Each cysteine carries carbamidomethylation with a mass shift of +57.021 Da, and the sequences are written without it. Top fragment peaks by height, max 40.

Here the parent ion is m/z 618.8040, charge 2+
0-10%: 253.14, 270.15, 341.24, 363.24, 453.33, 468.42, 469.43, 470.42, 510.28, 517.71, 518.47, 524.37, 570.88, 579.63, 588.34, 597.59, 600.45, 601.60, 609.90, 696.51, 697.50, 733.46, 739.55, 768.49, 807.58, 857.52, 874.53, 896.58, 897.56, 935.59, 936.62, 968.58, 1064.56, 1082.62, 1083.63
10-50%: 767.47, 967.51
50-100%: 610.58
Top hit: [+26.0157]-KDAEAWFTSR
Match probability: 90%
PTMs: an acetaldehyde adduct on the N-terminus; Error: -0.0 ppm; Explained intensity: 33%; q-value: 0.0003; Organism: Homo sapiens; Residues whose order the peaks leave open: F7-R10
Fragment ions: 967.51 -> y8; 767.47 -> y6; 1082.62 -> y9; 696.51 -> y5; 609.90 -> precursor-H2O++; 968.58 -> y8 iso1; 510.28 -> y4; 896.58 -> y7; 768.49 -> y6 iso1; 1083.63 -> y9 iso1; 270.15 -> b2; 897.56 -> y7 iso1; 697.50 -> y5 iso1

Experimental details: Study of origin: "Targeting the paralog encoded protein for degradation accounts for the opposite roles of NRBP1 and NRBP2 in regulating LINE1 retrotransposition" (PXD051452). Sample species: Homo sapiens. The study asks how the paralogous pseudokinases NRBP1 and NRBP2 regulate LINE1 retrotransposition. Endogenous NRBP1/2 was immunoprecipitated from MCF-7 cells with an antibody recognising both proteins and compared with a normal rabbit IgG control, in three replicates, to define the interactome. Digest: trypsin. Fragments were measured at unit resolution, so match them within 0.5 m/z.